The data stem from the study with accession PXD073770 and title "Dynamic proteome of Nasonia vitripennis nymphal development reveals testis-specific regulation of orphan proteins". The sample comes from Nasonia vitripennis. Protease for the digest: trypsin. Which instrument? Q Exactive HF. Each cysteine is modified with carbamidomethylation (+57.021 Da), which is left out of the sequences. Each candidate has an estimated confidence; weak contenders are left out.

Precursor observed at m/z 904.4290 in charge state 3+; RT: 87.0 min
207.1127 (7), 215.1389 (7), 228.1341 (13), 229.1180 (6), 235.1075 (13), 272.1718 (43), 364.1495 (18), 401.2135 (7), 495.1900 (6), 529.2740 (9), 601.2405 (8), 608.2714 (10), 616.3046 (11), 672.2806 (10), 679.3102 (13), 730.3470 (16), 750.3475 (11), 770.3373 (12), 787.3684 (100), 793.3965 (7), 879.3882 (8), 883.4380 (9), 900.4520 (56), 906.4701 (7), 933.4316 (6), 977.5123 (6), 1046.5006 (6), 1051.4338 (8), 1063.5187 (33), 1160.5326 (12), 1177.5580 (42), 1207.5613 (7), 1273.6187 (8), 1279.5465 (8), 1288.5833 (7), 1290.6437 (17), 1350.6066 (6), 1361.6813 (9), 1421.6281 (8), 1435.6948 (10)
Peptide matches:
* YAEMLAAEGDLDAALNYLGNSQEPR (99%)
Formula: C116H179N31O42S; Calculated monoisotopic mass: 2710.2545 Da; Cleavages seen: 20 of 24; Order not fixed by the main ion series: Y1-A2, G9-D10, L11-D12, P24-R25
Annotated peaks:
m/z 272.17: y2+
m/z 401.21: y3+
m/z 529.27: y4+
m/z 616.30: y5+
m/z 730.35: y6+
m/z 787.37: y7+
m/z 900.45: y8+
m/z 1063.52: y9+
m/z 1177.56: y10+
m/z 1290.64: y11+
m/z 1361.68: y12+
m/z 235.11: b2+
m/z 364.15: b3+
m/z 495.19: b4+
m/z 608.27: b5+
m/z 679.31: b6+
m/z 750.35: b7+
m/z 879.39: b8+
m/z 1051.43: b10+
m/z 1279.55: b12+
m/z 1421.63: b14+
m/z 770.34: y7-NH3+
m/z 1160.53: y10-NH3+
m/z 1273.62: y11-NH3+
m/z 207.11: a2+
m/z 228.13: internal LN
m/z 229.12: internal DL